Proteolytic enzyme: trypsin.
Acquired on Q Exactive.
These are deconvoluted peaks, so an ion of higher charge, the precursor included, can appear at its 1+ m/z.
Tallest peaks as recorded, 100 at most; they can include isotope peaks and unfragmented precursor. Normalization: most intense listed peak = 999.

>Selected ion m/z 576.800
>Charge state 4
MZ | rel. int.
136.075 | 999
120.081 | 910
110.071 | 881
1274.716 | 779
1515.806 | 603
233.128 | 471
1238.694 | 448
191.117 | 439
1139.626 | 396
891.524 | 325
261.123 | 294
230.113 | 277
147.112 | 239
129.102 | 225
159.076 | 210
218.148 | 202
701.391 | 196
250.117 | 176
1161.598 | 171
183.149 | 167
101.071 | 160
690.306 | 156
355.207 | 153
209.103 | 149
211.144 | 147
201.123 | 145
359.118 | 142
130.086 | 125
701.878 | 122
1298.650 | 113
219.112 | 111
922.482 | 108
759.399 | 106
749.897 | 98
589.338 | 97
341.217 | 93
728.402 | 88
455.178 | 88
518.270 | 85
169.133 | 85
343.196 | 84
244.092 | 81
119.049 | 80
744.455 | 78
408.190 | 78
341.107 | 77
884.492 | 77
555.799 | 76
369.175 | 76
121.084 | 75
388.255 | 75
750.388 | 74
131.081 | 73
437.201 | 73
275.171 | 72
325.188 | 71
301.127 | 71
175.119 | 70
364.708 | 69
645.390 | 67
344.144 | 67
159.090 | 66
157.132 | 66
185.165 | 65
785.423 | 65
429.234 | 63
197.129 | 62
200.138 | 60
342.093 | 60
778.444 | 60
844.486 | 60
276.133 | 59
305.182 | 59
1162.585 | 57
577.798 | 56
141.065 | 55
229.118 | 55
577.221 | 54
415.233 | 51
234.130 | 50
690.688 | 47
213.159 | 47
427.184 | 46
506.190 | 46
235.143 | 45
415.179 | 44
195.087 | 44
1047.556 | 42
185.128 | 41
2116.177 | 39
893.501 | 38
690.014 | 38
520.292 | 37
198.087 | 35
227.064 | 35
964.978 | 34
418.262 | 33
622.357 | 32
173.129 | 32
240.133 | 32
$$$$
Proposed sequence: AFQDDLVNYVGRPTPLYHAK (firm)
PTMs: none; Molecular formula: C106H158N28O30; Theoretical neutral mass: 2303.1699 Da; Matched intensity: 56%; Backbone bonds with an ion: 12 of 19; Order not fixed by the main ion series: A1-F2, Q3-L6, G11-P13, P15-L16
Fragment matches: 136.075 Imm-Y, 120.081 Imm-F, 110.071 Imm-H, 1515.806 y13, 1238.694 y11, 191.117 a2, 1139.626 y10, 147.112 y1, 129.102 y1-H2O, 218.148 y2, 701.391 y12^2, 183.149 internal PL-CO, 101.071 Imm-Q, 690.306 b6, 355.207 y3, 209.103 internal HA, 211.144 internal PL, 201.123 y2-NH3, 359.118 internal QDD, 130.086 y1-NH3, 219.112 b2, 749.897 y13-NH3^2, 728.402 y6, 518.270 y4, 244.092 internal QD, 121.084 Imm-F M+1, 301.127 internal YH, 364.708 y6^2, 344.144 internal DDL, 185.165 internal LV-CO, 200.138 y2-H2O, 276.133 internal FQ, 229.118 internal DL, 415.233 y7^2, 213.159 internal LV, 506.190 internal FQDD